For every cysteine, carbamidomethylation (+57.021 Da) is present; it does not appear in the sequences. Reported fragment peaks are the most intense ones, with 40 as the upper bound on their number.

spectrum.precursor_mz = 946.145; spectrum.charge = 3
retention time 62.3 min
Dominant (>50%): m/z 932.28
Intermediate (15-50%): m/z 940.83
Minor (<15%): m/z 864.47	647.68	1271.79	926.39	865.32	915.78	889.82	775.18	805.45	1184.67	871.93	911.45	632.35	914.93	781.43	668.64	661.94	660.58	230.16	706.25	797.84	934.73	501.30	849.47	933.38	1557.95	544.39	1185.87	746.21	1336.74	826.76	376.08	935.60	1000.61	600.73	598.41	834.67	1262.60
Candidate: LRPDQAAYIGVSQTGPFK(+43.01)PEHYRY
ID confidence: 35%
Ion assignments: 501.30 is y3+, 864.47 is y6+, 865.32 is y6+ isotope, 1000.61 is a9+, 1184.67 is b11+, 1262.60 is y9-NH3+, 1271.79 is b12+, 1336.74 is y10+, 1557.95 is b15+

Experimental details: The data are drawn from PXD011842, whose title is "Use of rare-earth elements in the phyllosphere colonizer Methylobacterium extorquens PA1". This one is from Methylorubrum extorquens PA1. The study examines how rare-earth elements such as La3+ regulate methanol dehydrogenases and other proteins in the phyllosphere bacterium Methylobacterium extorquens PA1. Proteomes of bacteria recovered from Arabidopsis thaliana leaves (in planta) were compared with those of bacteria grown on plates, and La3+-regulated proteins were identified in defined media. Sample details: strain: PA1; material: bacterial cells. The protease here was trypsin. Instrument and fragmentation method: Orbitrap Fusion, HCD. Fragment m/z values are accurate only to about 0.5.